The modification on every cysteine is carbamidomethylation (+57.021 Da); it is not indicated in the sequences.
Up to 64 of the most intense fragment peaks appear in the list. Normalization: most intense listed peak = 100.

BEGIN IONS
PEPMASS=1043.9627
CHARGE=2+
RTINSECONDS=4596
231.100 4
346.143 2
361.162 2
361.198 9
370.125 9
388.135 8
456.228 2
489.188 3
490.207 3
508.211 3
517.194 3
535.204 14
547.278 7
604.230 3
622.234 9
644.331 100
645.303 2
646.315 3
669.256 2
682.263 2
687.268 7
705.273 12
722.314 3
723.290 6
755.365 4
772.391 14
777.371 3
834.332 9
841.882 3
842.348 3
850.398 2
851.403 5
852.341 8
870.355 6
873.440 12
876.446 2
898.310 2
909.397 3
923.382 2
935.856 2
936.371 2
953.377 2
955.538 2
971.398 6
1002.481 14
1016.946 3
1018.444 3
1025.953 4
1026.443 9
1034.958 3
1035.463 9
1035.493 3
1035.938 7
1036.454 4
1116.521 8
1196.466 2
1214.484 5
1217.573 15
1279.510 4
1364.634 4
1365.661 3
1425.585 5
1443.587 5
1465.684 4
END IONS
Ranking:
#1 EEEFSTFTNETQPWWR (confidence 0.99)
Modifications: none
Elemental formula: C95H127N23O31
Calculated mass: 2085.9068 Da
Precursor error: +1.9 ppm
Share of listed intensity explained: 71%
Cleavages seen: 12 of 15
Neutral mass: 2085.911 Da
Stretches of unproven order: W15-R16
Explained peaks: {"231.100": "a2", "361.198": "y2", "370.125": "b3-H2O", "388.135": "b3", "517.194": "b4-H2O", "535.204": "b4", "547.278": "y3", "604.230": "b5-H2O", "622.234": "b5", "644.331": "y4", "705.273": "b6-H2O", "723.290": "b6", "755.365": "y5-NH3", "772.391": "y5", "841.882": "y13-NH3++", "850.398": "y13++", "852.341": "b7-H2O", "870.355": "b7", "873.440": "y6", "953.377": "b8-H2O", "971.398": "b8", "1002.481": "y7", "1034.958": "prec-H2O++", "1116.521": "y8", "1196.466": "b10-H2O", "1214.484": "b10", "1217.573": "y9", "1364.634": "y10", "1425.585": "b12-H2O", "1443.587": "b12", "1465.684": "y11"}

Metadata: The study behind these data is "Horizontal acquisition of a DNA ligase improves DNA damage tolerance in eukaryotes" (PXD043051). organism=Adineta vaga. Conditions of this sample: material: whole animal soluble protein extract. Peptides were generated by digestion with trypsin. Measurements were performed with timsTOF Pro as the instrument.